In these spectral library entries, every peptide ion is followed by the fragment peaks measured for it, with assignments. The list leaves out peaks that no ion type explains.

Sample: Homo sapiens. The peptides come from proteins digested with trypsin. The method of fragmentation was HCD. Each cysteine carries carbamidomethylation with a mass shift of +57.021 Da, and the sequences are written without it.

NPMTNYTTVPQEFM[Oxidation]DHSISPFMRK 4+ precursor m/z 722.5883
110.072:8 (immonium H)
120.081:8 (immonium F)
136.076:26 (immonium Y)
167.082:11 (int SP-H2O)
185.093:5 (int SP)
198.124:7 (int PQ-CO)
212.104:9 (b2)
226.119:31 (int PQ)
343.143:7 (b3)
355.161:18 (int PQE)
427.164:8 (b4-NH3)
444.190:51 (b4)
540.223:7 (b5-H2O)
541.210:5 (b5-NH3)
551.800:7 (y9 2+)
558.233:12 (b5)
607.254:5 (int PMTNY)
622.628:62 (y15 3+)
678.377:26 (y5)
704.273:8 (b6-NH3)
756.362:12 (y12 2+)
764.291:13 (int PQEFM[Oxidation]D)
765.410:26 (y6)
788.880:8 (y13-CH4SO 2+)
804.336:9 (b7-H2O)
811.875:7 (y13-H2O 2+)
820.883:20 (y13 2+)
876.403:11 (y14-NH3 2+)
878.495:11 (y7)
884.915:9 (y14 2+)
901.443:51 (y15-CH4SO 2+)
905.383:22 (b8-H2O)
923.394:7 (b8)
933.438:100 (y15 2+)
965.526:17 (y8)
1102.589:17 (y9)
Posterior probability: 99%

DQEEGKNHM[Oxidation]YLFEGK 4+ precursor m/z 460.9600
110.072:5 (immonium H)
120.081:53 (immonium F)
129.102:46 (y1-H2O)
130.086:11 (y1-NH3)
136.076:17 (immonium Y)
147.113:14 (y1)
186.124:23 (y2-H2O)
187.107:7 (y2-NH3)
204.135:100 (y2)
226.082:13 (b2-H2O)
227.066:21 (b2-NH3)
231.096:2 (int EE-CO)
241.082:11 (int EE-H2O)
244.093:31 (b2)
249.123:3 (int FE-CO)
259.093:5 (int EE)
277.119:10 (int FE)
315.167:43 (y3-H2O)
333.177:25 (y3)
334.140:2 (int FEG)
356.108:2 (b3-NH3)
373.135:3 (b3)
480.246:86 (y4)
593.329:19 (y5)
756.389:13 (y6)
839.430:5 (y7-CH4SO)
903.426:2 (y7)
Posterior probability: 98%

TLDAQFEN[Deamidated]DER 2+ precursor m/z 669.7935
175.119:6 (y1)
187.072:5 (int DA)
187.144:100 (a2)
215.139:25 (b2)
304.162:46 (y2)
330.166:24 (b3)
534.215:8 (y4)
663.258:18 (y5)
810.326:49 (y6)
938.387:15 (y7)
1009.415:28 (y8)
1124.445:66 (y9)
Posterior probability: 99%

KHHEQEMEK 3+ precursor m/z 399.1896
102.055:44 (immonium E)
104.053:25 (immonium M)
110.072:84 (immonium H)
129.102:100 (y1-H2O)
130.086:60 (y1-NH3)
147.113:56 (y1)
233.096:5 (int EM-CO)
247.130:5 (int HH-CO)
249.135:35 (b2-NH3)
258.122:4 (b4-NH3 2+)
258.145:25 (y2-H2O)
261.092:5 (int EM)
266.161:5 (b2)
267.109:4 (int HE)
275.125:28 (int HH)
276.156:17 (y2)
322.151:18 (b5-NH3 2+)
386.194:8 (b3-NH3)
386.672:28 (b6-NH3 2+)
393.513:24 (precursor-NH3 3+)
395.186:14 (b6 2+)
403.220:5 (b3)
407.197:20 (y3)
460.706:12 (b7 2+)
465.705:28 (y7 2+)
516.714:4 (b8-NH3 2+)
518.228:7 (y4-H2O)
524.210:7 (int HEQE)
525.227:5 (b8 2+)
532.226:5 (int HHEQ)
534.233:40 (y8 2+)
536.240:21 (y4)
646.285:5 (y5-H2O)
647.270:17 (y5-NH3)
772.336:7 (b6-NH3)
775.327:5 (y6-H2O)
789.364:5 (b6)
793.338:22 (y6)
930.396:14 (y7)
Posterior probability: 99%